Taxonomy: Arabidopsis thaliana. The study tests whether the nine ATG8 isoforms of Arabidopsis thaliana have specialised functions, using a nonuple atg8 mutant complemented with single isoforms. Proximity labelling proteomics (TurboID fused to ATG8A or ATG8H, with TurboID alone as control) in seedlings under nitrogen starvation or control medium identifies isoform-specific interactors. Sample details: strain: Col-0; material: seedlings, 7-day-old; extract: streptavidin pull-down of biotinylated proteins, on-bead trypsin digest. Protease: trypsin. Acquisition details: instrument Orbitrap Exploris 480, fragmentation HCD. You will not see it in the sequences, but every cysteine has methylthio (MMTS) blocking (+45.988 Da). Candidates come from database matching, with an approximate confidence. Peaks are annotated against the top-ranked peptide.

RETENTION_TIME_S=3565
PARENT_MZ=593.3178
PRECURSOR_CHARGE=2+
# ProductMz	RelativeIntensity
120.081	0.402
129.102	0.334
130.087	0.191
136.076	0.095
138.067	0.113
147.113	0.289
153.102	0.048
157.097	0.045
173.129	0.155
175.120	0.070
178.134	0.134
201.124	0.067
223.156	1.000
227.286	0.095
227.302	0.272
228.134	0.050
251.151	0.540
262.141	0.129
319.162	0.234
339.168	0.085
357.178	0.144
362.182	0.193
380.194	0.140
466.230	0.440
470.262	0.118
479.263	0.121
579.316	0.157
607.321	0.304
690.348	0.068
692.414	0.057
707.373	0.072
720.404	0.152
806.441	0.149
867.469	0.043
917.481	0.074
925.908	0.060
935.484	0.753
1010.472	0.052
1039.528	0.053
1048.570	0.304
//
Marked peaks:
147.113 y1
262.141 y2
319.162 y3
466.230 y4
579.316 y5
707.373 y6
806.441 y7
935.484 y8
1048.570 y9
251.151 b2
380.194 b3
479.263 b4
607.321 b5
720.404 b6
867.469 b7
1039.528 b9
129.102 y1-H2O
130.087 y1-NH3
690.348 y6-NH3
917.481 y8-H2O
362.182 b3-H2O
223.156 a2
692.414 a6
228.134 internal VQ
339.168 internal EVQ-H2O
357.178 internal EVQ
470.262 internal IEVQ
120.081 imm. F
Proposed sequence: HIEVQIFGDK
Confidence in the match: 99%
Other contenders: nothing close
Modified residues: none
Formula: C54H84N14O16
Calculated monoisotopic mass: 1184.6190 Da
Cleavages seen: 9 of 9
Measured neutral mass: 1184.621 Da
Order taken from the database: none